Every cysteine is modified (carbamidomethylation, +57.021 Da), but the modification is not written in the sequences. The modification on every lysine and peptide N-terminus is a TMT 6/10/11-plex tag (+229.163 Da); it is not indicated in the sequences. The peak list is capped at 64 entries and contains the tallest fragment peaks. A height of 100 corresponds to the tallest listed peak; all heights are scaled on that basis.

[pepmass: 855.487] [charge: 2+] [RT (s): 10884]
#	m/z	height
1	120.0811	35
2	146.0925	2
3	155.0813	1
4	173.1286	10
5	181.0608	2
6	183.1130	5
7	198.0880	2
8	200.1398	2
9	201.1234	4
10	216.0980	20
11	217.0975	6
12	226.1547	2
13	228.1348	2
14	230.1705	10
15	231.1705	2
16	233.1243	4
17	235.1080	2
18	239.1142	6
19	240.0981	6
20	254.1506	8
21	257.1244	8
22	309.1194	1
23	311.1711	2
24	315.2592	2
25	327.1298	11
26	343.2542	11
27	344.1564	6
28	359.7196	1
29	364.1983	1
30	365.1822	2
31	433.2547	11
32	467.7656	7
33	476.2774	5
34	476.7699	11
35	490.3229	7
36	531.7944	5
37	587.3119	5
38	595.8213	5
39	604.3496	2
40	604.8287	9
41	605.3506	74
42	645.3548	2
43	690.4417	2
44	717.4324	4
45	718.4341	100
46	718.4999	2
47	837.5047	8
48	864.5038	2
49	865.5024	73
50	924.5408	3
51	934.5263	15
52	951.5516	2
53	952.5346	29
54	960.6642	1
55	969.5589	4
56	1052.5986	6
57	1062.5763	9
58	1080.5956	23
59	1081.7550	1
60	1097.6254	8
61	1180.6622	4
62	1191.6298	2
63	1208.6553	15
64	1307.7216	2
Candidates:
1) LFDIFSQQVATVI	99%
Modified residues: only the fixed ones
Monoisotopic mass: 1708.9603 Da
Species: Homo sapiens
Peptide ends: one end was not made by the enzyme
Fragment matches: 718.4341 = b4; 605.3506 = b3; 865.5024 = b5; 120.0811 = imm. F; 952.5346 = b6; 1080.5956 = b7; 216.0980 = int SQ; 934.5263 = b6-18; 1208.6553 = b8; 343.2542 = b1; 173.1286 = int TV-28; 230.1705 = whole tag; 1062.5763 = b7-18; 257.1244 = int QQ; 837.5047 = a5; 490.3229 = b2; 344.1564 = int SQQ; 217.0975 = int FS-18; 1052.5986 = a7; 183.1130 = int TV-18; 1180.6622 = a8; 201.1234 = int TV; 924.5408 = a6; 235.1080 = int FS; 231.1705 = y2; 198.0880 = int SQ-18; 228.1348 = int QV; 200.1398 = int QV-28; 690.4417 = a4; 315.2592 = a1; 1191.6298 = b8-17; 1307.7216 = b9

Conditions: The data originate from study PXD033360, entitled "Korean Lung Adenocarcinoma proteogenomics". Source organism: Homo sapiens. Experimental condition: material: lung tissue; clinical group: never-smoker lung adenocarcinoma without EGFR or ALK alteration; extract: tryptic peptides, high-pH reversed-phase fraction, global proteome; fraction: 1. Digest: trypsin. Tandem mass spectra were obtained on Q Exactive by means of HCD fragmentation.